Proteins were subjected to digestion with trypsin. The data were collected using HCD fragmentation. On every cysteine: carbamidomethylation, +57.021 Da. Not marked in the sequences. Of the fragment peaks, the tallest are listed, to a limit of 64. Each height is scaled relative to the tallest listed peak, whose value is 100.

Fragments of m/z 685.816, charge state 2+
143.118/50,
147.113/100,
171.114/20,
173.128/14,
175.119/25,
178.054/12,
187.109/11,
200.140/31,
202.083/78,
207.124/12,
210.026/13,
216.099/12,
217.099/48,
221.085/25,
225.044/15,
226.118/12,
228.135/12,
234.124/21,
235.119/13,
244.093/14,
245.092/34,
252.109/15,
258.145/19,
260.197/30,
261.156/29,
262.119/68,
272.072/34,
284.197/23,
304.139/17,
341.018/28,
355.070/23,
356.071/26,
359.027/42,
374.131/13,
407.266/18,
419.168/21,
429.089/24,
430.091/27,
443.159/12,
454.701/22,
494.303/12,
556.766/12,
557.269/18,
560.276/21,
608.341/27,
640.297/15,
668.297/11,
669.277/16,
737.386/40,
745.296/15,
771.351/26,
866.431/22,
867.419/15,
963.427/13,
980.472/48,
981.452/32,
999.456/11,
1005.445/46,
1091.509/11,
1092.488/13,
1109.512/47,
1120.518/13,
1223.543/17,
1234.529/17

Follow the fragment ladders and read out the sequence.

From precursor m/z 685.816 and charge 2+, the neutral mass comes to 1369.617 Da.

We read the y series from the C-terminus, starting from water plus a proton (19.018):
y1 147.113: +128.095 = K
y2 260.197: +113.084 = L/I
y3 407.266: +147.069 = F
y4 494.303: +87.037 = S
y5 608.341: +114.038 = N
y6 737.386: +129.045 = E
y7 866.431: +129.045 = E
y8 980.472: +114.041 = N
y9 1109.512: +129.040 = E
MH+ minus the last y ion: 261.11 = a gap that fits F + N (order open)

What the steps support is <gap 261.11>ENEENSFLK; they leave the rest open. L is written for L/I.

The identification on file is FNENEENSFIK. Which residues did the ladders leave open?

261.11 Da is FN, whose residues add up to 261.111.
Calculated mass 1369.615 Da; observed 1369.617 Da.

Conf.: very strong, 99%
Fragment assignments: 147.11 y1; 262.12 b2; 980.47 y8; 1109.51 y9; 737.39 y6; 245.09 b2-17; 260.20 y2; 608.34 y5; 866.43 y7; 234.12 a2; 407.27 y3; 1092.49 y9-17; 374.13 b3-17; 494.30 y4; 1091.51 y9-18